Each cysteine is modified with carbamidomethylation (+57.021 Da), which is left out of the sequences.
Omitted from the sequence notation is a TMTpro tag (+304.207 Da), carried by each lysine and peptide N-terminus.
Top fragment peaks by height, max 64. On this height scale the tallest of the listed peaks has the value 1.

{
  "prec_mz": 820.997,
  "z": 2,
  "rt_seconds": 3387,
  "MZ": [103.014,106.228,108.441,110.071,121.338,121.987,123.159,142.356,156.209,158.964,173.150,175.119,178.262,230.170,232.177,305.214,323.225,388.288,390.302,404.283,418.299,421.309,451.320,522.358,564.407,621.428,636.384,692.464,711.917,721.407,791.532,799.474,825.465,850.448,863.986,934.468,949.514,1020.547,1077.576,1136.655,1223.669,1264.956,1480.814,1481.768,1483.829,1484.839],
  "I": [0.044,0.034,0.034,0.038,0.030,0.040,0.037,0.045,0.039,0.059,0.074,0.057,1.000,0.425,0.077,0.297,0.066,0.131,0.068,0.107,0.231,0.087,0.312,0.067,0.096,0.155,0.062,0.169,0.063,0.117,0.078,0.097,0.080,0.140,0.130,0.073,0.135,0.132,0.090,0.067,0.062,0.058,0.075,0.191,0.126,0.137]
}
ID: LSSEEVAGLK (confidence 0.90)
PTMs: only the fixed ones
Theoretical neutral mass: 1639.9642 Da
Matched intensity: 36%
Bonds covered: 8 of 9
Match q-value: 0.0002
Protein's organism: Mus musculus
Order taken from the database: S3-E4
Peak labels: 451.320 y1, 305.214 whole tag, 418.299 b1, 692.464 y4, 621.428 y3, 850.448 b5, 949.514 b6, 1020.547 b7, 721.407 b4, 564.407 y2, 1077.576 b8, 791.532 y5, 390.302 a1, 1136.655 y8

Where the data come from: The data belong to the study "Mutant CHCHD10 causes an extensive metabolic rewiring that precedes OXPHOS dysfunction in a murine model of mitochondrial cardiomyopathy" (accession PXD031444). Species of origin: Mus musculus. The sample: material: heart. Proteolysis was carried out with trypsin. The peptide ions were fragmented by HCD; the mass spectrometer was Orbitrap Fusion Lumos.